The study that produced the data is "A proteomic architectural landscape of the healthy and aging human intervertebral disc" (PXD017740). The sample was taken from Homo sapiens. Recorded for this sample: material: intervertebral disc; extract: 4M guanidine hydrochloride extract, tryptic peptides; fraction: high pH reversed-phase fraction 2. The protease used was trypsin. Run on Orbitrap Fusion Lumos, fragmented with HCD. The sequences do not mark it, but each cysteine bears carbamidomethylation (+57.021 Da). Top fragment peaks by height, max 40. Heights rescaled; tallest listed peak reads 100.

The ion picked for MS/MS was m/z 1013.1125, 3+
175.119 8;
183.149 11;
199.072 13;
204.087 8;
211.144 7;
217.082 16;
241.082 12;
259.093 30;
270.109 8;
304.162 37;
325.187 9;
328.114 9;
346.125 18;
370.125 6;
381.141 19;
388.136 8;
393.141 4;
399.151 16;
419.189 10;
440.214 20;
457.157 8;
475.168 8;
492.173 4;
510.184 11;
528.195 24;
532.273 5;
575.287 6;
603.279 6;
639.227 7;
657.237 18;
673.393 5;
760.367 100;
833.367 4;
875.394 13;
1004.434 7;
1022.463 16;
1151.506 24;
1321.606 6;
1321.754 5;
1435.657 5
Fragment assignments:
ion	m/z
y1+ +R	175.119
y2+ +E	304.162
y3+ +D	419.189
y4+ +L	532.273
y6+ +PM	760.367
y7+ +D	875.394
y8+ +F	1022.463
y9+ +E	1151.506
y11+ +GI	1321.606
y12+ +N	1435.657
b3+ +(-17.03)-QAS	270.109
b4+ +E	399.151
b5+ +E	528.195
b6+ +E	657.237
b4-H2O+	381.141
b5-H2O+	510.184
b6-H2O+	639.227
int. LP-CO	183.149
int. SE-H2O	199.072
int. LP	211.144
int. SE	217.082
int. EE-H2O	241.082
int. EE	259.093
int. PIN	325.187
int. SEE-H2O	328.114
int. SEE	346.125
int. EEE-H2O	370.125
int. EEE	388.136
int. NDY	393.141
int. PIND	440.214
int. SEEE	475.168
int. PINDY	603.279
Hits:
#1 (-17.03)-QASEEELPINDYTENGIEFDPMLDER	high
Mods: cyclisation to pyroglutamate on the N-terminus
Calculated monoisotopic mass: 3036.3182 Da
Precursor mass error: -0.8 ppm
Explained intensity: 91%
Backbone bonds with an ion: 14 of 25
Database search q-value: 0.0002
Taxon: Homo sapiens
Observed mass: 3036.316 Da